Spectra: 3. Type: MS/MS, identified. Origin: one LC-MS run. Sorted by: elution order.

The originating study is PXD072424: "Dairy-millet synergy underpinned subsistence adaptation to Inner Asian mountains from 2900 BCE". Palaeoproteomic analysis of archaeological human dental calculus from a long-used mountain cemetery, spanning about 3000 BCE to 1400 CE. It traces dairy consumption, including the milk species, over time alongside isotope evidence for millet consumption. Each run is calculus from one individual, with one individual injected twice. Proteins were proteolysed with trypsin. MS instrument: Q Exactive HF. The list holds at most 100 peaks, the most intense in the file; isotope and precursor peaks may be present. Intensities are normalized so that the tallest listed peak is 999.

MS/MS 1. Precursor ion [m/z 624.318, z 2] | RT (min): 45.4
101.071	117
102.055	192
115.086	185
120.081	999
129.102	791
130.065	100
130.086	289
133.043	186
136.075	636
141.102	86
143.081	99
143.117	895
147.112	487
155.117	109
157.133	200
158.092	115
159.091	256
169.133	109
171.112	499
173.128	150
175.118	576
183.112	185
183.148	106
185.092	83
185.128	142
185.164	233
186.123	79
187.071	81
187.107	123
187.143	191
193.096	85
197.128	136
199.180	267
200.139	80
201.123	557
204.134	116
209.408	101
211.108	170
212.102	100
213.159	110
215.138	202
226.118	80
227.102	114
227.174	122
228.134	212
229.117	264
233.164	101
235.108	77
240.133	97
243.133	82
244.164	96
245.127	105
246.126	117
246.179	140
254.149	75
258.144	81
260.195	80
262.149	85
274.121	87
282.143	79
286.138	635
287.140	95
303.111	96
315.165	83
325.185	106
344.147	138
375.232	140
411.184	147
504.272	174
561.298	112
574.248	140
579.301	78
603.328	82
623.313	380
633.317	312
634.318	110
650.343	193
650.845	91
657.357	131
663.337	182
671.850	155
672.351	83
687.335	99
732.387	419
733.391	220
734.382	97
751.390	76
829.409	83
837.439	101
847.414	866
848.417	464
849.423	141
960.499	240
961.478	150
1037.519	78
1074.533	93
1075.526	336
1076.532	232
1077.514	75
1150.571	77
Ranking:
1) GLDIDVEELSR selected as M+2, high, 99%
Elemental formula: C52H88N14O21; Order not fixed by the main ion series: G1-L2
Ion assignments:
175.12	y1
262.15	y2
375.23	y3
504.27	y4
633.32	y5
732.39	y6
847.41	y7
960.50	y8
1075.53	y9
171.11	b2
286.14	b3
158.09	y1-NH3
245.13	y2-NH3
829.41	y7-H2O
143.12	a2
258.14	a3
623.31	p^2
344.15	internal DID
102.06	imm E
287.14	b3+i
634.32	y5+i
733.39	y6+i
848.42	y7+i
849.42	y7+2i
1076.53	y9+i

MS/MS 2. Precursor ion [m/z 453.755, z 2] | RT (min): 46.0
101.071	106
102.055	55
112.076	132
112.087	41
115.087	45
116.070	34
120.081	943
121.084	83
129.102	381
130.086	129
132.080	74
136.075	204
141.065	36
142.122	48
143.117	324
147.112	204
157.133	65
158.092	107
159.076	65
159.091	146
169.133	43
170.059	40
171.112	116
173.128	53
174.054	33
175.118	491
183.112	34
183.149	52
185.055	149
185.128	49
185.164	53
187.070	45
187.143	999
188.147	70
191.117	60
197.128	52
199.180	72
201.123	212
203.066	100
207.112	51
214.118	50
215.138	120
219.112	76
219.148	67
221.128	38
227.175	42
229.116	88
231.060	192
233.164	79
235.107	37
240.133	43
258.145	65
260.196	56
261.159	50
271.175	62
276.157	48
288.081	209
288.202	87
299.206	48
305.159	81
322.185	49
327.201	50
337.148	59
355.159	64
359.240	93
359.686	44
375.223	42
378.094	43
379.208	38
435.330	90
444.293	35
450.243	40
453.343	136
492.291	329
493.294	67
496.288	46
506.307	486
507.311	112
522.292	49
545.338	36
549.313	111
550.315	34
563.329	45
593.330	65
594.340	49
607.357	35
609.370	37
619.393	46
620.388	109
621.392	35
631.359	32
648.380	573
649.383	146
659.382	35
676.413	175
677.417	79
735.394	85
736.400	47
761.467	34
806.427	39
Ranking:
1) TGELFALR, fairly high, 90%
Elemental formula: C41H67N11O12; Order not fixed by the main ion series: T1-G2
Ion assignments:
175.12	y1
288.20	y2
359.24	y3
506.31	y4
619.39	y5
159.08	b2
158.09	y1-NH3
271.18	y2-NH3
141.07	b2-H2O
102.06	imm E
112.09	imm R-NH3
120.08	imm F
121.08	imm F+i
507.31	y4+i

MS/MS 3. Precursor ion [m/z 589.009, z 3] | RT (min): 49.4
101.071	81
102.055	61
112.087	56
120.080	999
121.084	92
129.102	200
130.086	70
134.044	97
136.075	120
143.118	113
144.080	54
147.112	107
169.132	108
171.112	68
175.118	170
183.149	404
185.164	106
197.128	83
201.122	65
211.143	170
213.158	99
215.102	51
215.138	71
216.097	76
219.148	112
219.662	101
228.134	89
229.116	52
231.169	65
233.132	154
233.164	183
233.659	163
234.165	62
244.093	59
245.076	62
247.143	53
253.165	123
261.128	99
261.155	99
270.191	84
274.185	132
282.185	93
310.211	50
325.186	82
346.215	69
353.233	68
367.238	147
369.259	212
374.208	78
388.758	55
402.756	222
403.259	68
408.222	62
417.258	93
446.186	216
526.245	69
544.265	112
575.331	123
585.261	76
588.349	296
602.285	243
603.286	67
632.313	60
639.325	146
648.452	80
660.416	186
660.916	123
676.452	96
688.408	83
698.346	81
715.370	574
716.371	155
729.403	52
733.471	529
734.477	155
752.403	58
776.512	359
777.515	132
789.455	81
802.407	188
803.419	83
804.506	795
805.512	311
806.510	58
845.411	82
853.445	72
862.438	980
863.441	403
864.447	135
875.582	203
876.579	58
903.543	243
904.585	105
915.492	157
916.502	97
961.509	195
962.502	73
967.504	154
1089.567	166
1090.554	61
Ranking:
1) LRVPPLGAVFLRPSQN(+0.98), fairly high, 85%
2) LRVPPLGAVFLRPSQ(+0.98)N, very low, 15%
Elemental formula: C81H133N23O21; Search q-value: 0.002; Order not fixed by the main ion series: L1-R2, P13-Q15
Ion assignments, assuming the first:
134.04	y1
446.19	y4
602.29	y5
715.37	y6
862.44	y7
961.51	y8
1089.57	y10
270.19	b2
369.26	b3
233.66	b4^2
282.19	b5^2
676.45	b6
733.47	b7
367.24	b7^2
804.51	b8
402.76	b8^2
660.42	b12^2
244.09	y2-H2O
245.08	y2-NH3
585.26	y5-NH3
698.35	y6-NH3
845.41	y7-NH3
253.17	b2-NH3
648.45	a6
776.51	a8
143.12	internal LG-CO
169.13	internal VP-CO
171.11	internal LG
183.15	internal PL-CO
197.13	internal VP
211.14	internal PL
216.10	internal SQ
219.15	internal VF-CO
228.13	internal GAV
247.14	internal VF
417.26	internal FLR
101.07	imm Q
112.09	imm R-NH3
120.08	imm F
121.08	imm F+i
403.26	b8^2+i
603.29	y5+i
660.92	b12^2+i
716.37	y6+i
734.48	b7+i
777.52	a8+i
805.51	b8+i
806.51	b8+2i
863.44	y7+i
864.45	y7+2i